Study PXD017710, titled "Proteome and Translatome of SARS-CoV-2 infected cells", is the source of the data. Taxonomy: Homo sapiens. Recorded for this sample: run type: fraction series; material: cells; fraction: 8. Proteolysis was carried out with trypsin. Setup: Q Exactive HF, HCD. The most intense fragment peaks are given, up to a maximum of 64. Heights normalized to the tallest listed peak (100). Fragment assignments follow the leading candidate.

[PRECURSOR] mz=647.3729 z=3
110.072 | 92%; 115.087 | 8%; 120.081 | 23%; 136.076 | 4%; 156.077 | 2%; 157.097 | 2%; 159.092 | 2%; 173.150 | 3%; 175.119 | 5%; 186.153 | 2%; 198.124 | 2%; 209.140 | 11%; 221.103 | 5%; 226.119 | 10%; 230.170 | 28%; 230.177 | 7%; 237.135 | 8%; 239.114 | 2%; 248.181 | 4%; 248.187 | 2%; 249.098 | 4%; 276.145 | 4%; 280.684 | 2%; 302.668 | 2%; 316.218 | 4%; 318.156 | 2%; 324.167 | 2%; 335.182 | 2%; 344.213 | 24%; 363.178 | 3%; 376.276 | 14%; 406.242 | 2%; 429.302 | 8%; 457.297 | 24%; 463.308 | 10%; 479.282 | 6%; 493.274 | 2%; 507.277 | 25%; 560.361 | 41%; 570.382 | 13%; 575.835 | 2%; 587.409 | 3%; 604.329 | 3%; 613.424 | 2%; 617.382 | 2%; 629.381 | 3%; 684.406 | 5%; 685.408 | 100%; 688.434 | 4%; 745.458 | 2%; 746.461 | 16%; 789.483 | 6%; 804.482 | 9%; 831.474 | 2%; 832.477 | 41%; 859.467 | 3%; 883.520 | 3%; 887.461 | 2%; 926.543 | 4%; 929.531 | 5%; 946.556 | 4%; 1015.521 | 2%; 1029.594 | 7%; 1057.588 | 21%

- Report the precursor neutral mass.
  With 1.00728 as the proton mass, (m/z − 1.00728) × 3 = 1939.097 Da.

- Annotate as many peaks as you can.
  376.276 -> y1, 463.308 -> y2, 560.361 -> y3, 280.684 -> y3²⁺, 746.461 -> y5, 883.520 -> y6, 344.213 -> b1, 457.297 -> b2, 570.382 -> b3, 685.408 -> b4, 832.477 -> b5, 929.531 -> b6, 1057.588 -> b7, 629.381 -> y4-H2O, 316.218 -> a1, 429.302 -> a2, 804.482 -> a5, 1029.594 -> a7, 198.124 -> internal PQ-CO, 209.140 -> internal HV-CO, 226.119 -> internal PQ, 237.135 -> internal HV, 324.167 -> internal HVS, 363.178 -> internal PQH, 110.072 -> H immonium, 120.081 -> F immonium, 230.170 -> whole tag

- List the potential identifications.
  (+229.16)-NILDFPQHVSPSK(+229.16) (near certain, 99%)
Probable co-eluting peptide: (+229.16)-NYPPWQHTTLSVLR/3 at m/z 647.69, with 175.119 -> y1, 507.277 -> b2, 604.329 -> b3, 688.434 -> y6, 789.483 -> y7, 887.461 -> b5, 926.543 -> y8, 1015.521 -> b6